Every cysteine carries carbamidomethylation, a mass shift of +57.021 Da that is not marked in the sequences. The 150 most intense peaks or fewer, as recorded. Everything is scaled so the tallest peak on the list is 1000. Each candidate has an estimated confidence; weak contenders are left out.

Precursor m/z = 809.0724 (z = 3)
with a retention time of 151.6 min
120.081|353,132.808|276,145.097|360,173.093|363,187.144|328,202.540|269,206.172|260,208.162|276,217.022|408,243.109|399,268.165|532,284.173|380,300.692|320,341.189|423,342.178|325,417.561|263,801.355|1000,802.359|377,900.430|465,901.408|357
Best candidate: ATINQVLDQETAQLVAEEMGHK
Conf.: 0.60
Neutral mass: 2424.195 Da
Peak identities:
y7 801.355
b3-18 268.165
y8 900.430
y3 341.189
internal NQ 243.109
y2 284.173
y7 isotope 802.359
b2 173.093
a2 145.097
internal NQV 342.178

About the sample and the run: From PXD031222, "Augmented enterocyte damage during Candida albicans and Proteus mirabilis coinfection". Species listed for the study: Candida albicans and Proteus mirabilis HI4320. The study asks why coinfection of enterocytes with Candida albicans and Proteus mirabilis causes more host cell damage than either microbe alone. For proteomics, P. mirabilis was grown in plain cell culture medium (KBM) or in Candida-conditioned KBM (CCM) for 5 h. Bacterial pellets (proteome) and supernatants (secretome) were analysed to compare hemolysin HpmA abundance. Experimental condition: strain: HI4320; medium: KBM cell culture medium; treatment: none (unconditioned medium); time: 5 h. Cleaved with trypsin. Measured on Q Exactive HF.